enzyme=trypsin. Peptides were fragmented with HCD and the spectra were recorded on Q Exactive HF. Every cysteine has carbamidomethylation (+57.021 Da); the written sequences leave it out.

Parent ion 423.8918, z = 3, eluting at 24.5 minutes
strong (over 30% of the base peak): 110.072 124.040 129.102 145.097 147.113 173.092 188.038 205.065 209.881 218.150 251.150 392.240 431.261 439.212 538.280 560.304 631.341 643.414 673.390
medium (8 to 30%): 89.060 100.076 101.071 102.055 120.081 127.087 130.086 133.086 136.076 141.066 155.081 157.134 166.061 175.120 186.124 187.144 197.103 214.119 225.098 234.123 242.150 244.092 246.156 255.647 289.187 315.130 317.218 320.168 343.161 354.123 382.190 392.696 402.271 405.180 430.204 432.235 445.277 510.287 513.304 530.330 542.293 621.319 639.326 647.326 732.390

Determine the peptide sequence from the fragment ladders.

The neutral mass is 1268.654 Da for the 3+ precursor at m/z 423.8918.

y fragments, read from the C-terminus, starting with one water and one proton (19.018):
y1 147.113: +128.095 = K
y2 218.150: +71.037 = A
y3 317.218: +99.068 = V
y4 431.261: +114.043 = N
y5 560.304: +129.043 = E
y6 631.341: +71.037 = A
y7 732.390: +101.049 = T
End of the y ladder to MH+: 537.27 = a gap, not read here

Series: b; read from: N-terminus; start: a proton (1.007):
b2 251.150: +250.143 = possibly H + L/I (order not shown)
b3 382.190: +131.040 = M
b4 439.212: +57.022 = G
b5 538.280: +99.068 = V
b6 639.326: +101.046 = T

That gives [250.143 Da]MGVTAENVAK; these steps do not settle the rest.

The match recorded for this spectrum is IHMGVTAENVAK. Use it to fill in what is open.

250.143: IH, 250.143 by calculation
Calculated mass 1268.655 Da; observed 1268.654 Da.

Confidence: 99%
Fragment matches:
immonium E	102.055
immonium H	110.072
y1-18	129.102
y1-17	130.086
y1	147.113
y2	218.150
b2	251.150
int AEN	315.130
y3	317.218
b6^2	320.168
int ENV	343.161
b3	382.190
y4	431.261
b4	439.212
a5	510.287
b5	538.280
y5-18	542.293
y5	560.304
b6-18	621.319
y6	631.341
b6	639.326
y7	732.390